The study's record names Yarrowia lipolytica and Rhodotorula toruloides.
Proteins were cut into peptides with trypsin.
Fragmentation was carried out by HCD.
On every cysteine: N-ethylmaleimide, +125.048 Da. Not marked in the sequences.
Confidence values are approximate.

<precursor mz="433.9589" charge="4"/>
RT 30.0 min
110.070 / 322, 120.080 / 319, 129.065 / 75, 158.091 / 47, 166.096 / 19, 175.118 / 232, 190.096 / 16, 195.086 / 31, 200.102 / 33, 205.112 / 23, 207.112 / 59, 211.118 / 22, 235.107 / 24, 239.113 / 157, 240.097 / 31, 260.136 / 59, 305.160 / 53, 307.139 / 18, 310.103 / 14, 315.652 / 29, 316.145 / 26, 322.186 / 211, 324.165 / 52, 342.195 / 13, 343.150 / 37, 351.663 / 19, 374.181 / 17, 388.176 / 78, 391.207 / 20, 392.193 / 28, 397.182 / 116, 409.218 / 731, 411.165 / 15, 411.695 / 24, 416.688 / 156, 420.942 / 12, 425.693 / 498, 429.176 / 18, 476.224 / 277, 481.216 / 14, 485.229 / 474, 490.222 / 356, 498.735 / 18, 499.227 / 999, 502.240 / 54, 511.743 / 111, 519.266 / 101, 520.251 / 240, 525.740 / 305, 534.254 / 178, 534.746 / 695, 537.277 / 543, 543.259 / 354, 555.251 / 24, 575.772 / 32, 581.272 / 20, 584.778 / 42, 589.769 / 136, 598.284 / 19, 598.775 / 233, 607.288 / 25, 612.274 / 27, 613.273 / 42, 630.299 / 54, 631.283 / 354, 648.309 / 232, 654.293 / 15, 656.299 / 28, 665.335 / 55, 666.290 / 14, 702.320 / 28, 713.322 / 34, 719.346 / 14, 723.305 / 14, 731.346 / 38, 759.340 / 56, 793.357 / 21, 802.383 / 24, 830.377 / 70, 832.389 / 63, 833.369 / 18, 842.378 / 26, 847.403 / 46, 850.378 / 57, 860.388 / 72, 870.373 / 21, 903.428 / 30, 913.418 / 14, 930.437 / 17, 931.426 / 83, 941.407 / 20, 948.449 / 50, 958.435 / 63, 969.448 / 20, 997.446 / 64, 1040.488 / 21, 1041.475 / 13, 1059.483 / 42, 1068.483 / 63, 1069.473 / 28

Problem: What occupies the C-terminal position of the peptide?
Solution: Arginine (R).

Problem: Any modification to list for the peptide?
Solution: None to report.

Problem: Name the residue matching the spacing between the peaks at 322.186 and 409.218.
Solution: A residue mass of 87.032, that of serine (S), matches the observed gap of 87.032.

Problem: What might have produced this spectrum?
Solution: HTGERPDGFAQQSFR
Est. probability: 0.99

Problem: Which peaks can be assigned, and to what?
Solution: 110.070 imm(H), 120.080 imm(F), 158.091 y1-NH3, 175.118 y1, 200.102 int(AQ), 205.112 y3 2+, 207.112 int(SF-CO), 211.118 a2, 235.107 int(SF), 239.113 b2, 260.136 y4-H2O 2+, 305.160 y2-NH3, 322.186 y2, 324.165 y5-H2O 2+, 388.176 b7-H2O 2+, 391.207 y3-H2O, 392.193 y3-NH3, 397.182 b7 2+, 409.218 y3, 416.688 b8-H2O 2+, 425.693 b8 2+, 490.222 b9-H2O 2+, 499.227 b9 2+, 519.266 y4-H2O, 520.251 y4-NH3, 525.740 b10-H2O 2+, 534.746 b10 2+, 537.277 y4, 581.272 b5, 589.769 b11-H2O 2+, 598.775 b11 2+, 648.309 y5-NH3, 654.293 b12-NH3 2+, 665.335 y5, 719.346 y12 2+, 793.357 b7, 850.378 b8, 969.448 a9, 997.446 b9, 1040.488 a10, 1068.483 b10